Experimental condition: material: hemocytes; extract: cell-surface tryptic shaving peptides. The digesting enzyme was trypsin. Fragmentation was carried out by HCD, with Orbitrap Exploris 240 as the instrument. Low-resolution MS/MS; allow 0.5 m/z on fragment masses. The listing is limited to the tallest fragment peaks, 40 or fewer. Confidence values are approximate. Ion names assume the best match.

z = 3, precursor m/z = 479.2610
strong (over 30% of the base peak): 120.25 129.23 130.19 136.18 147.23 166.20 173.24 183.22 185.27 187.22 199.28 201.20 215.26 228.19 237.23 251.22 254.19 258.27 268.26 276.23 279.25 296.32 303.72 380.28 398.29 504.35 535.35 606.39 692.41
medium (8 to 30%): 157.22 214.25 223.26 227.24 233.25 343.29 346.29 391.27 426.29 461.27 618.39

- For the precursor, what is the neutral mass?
  Take the m/z, subtract 1.00728, multiply what remains by 3, and you get 1434.761 Da.

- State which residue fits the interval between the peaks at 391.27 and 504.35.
  The step is 113.08; leucine or isoleucine (L/I) has residue mass 113.08 and matches it.

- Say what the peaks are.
    147.23 y1 +K
  276.23 y2 +E
  391.27 y3 +D
  504.35 y4 +L
  618.39 y5 +N
  251.22 b2 +HL
  398.29 b3 +F
  535.35 b4 +H
  268.26 b4++
  606.39 b5 +A
  303.72 b5++
  233.25 b2-H2O
  380.28 b3-H2O
  223.26 a2
  120.25 imm F

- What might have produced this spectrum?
  HLFHALVNLDEK
Confidence: secure

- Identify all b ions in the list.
  b2, b3, b4 and b5.